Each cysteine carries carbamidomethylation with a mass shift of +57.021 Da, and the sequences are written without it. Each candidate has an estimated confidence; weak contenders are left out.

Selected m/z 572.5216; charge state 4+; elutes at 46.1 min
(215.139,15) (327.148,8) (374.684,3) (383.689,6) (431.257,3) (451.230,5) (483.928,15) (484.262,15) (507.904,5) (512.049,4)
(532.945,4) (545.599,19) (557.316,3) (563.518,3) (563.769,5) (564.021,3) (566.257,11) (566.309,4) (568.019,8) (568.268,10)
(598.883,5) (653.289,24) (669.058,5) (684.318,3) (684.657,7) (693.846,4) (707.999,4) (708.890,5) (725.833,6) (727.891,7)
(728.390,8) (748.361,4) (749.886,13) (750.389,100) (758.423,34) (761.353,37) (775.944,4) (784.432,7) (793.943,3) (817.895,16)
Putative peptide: AFVEM[Oxidation]ARKEDADAALSDERF
Confidence in the match: 0.90
Mods: oxidation on M5
Calculated monoisotopic mass: 2286.0587 Da
Error: -0.6 ppm
Intensity explained: 37%
Backbone bonds with an ion: 6 of 19
Organism: Chlamydomonas reinhardtii
Ions assigned:
(215.139,15)(?) (327.148,8)(y5^2) (374.684,3)(y6-18^2) (383.689,6)(y6^2) (431.257,3)(?) (451.230,5)(y3) (483.928,15)(?) (484.262,15)(?) (507.904,5)(b14^3) (512.049,4)(?)
(532.945,4)(?) (545.599,19)(b15^3) (557.316,3)(?) (563.518,3)(?) (563.769,5)(?) (564.021,3)(?) (566.257,11)(y4) (566.309,4)(?) (568.019,8)(precursor-18^4) (568.268,10)(precursor-17^4)
(598.883,5)(?) (653.289,24)(y5) (669.058,5)(?) (684.318,3)(?) (684.657,7)(?) (693.846,4)(?) (707.999,4)(b19^3) (708.890,5)(?) (725.833,6)(b13^2) (727.891,7)(?)
(728.390,8)(?) (748.361,4)(y6-18) (749.886,13)(?) (750.389,100)(?) (758.423,34)(?) (761.353,37)(b14^2) (775.944,4)(?) (784.432,7)(?) (793.943,3)(?) (817.895,16)(b15^2)

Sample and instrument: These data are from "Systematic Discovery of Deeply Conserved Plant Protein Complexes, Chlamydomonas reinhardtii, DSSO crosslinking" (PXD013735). Source organism: Chlamydomonas reinhardtii. The sample was digested using chymotrypsin. Run on Orbitrap Fusion Lumos, fragmented with CID.